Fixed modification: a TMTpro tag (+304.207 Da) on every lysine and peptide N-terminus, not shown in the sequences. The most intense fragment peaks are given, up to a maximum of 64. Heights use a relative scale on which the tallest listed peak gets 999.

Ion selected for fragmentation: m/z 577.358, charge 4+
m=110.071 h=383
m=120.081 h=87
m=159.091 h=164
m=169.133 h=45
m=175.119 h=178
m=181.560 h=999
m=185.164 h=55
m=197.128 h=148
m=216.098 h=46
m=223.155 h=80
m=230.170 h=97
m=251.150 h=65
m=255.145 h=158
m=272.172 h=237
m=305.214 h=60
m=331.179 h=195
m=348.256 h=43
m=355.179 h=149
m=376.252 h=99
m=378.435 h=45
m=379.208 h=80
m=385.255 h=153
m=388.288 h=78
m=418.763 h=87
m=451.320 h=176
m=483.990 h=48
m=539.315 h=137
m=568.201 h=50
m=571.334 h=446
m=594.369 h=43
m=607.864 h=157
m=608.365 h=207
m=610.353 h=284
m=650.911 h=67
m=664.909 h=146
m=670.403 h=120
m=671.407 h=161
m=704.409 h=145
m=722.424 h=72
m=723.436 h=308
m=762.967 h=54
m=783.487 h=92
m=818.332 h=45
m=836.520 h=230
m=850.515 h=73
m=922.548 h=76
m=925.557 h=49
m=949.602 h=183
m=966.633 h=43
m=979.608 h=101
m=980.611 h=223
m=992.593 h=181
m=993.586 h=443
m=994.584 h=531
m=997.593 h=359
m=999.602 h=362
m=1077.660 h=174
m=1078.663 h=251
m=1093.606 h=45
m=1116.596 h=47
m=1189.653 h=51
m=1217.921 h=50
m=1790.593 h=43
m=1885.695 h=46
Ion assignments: 110.071 Imm-H, 159.091 Imm-W, 175.119 y1, 255.145 y2-NH3, 272.172 y2, 305.214 tag ion, 348.256 a1, 376.252 b1, 379.208 int LQH, 385.255 y3, 539.315 b2, 571.334 y4, 607.864 b8++, 608.365 b8++ isotope, 610.353 b3, 670.403 y5, 723.436 b4, 783.487 y6, 836.520 b5, 949.602 b6, 979.608 y8, 1077.660 b7
Rank 1: AYALLLQHLPVLVWLPR
ID confidence: confident, 99%
Close rivals: none found
Modified residues: only the fixed ones
Explained intensity: 40%
Bond coverage: 15 of 16
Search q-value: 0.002
From protein: Solute carrier family 26 member 6 (SLC26A6, Q9BXS9)
Residues: 67-83
Organism: Homo sapiens
Measured neutral mass: 2305.403 Da
Residues whose order the peaks leave open: P10-V11

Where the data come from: Species: Homo sapiens. Sample details: strain: HEK293T; material: cell lysate; extract: DBIA-labelled cysteine peptides, streptavidin enrichment. Digestion protease: trypsin. Fragmentation: HCD; instrument: Orbitrap Eclipse.